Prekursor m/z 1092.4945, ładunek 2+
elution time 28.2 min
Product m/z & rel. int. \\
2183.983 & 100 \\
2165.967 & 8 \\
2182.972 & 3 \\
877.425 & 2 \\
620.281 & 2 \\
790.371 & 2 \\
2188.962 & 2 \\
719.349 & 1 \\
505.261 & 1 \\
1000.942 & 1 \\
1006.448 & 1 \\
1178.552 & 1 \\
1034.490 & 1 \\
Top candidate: ALDFTQNSESGSLDVDQETK
Est. probability: 90%
Next best: none found
Elemental formula: C90H142N24O39
Calculated mass: 2182.9866 Da
Backbone bonds with an ion: 6 of 19
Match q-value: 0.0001
Protein: 40S ribosomal protein S17 (PDIGIT_LOCUS10593, A0A9W4UMB0)
Protein positions: 90-109
Order not shown by the fragments: A1-N7, S8-E9, S10-G11, S12-D14, Q17-K20
What each peak is: 505.261: y4, 620.281: y5, 719.349: y6, 790.371: b7, 1006.448: b9, 1034.490: y9, 1178.552: y11, 2183.983: parent

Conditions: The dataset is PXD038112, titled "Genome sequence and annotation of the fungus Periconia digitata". The sample originates from Periconia digitata. Sample details: strain: Y3 (CNCM I-4278); material: mycelium. The proteins had been digested by trypsin. Run on timsTOF Pro.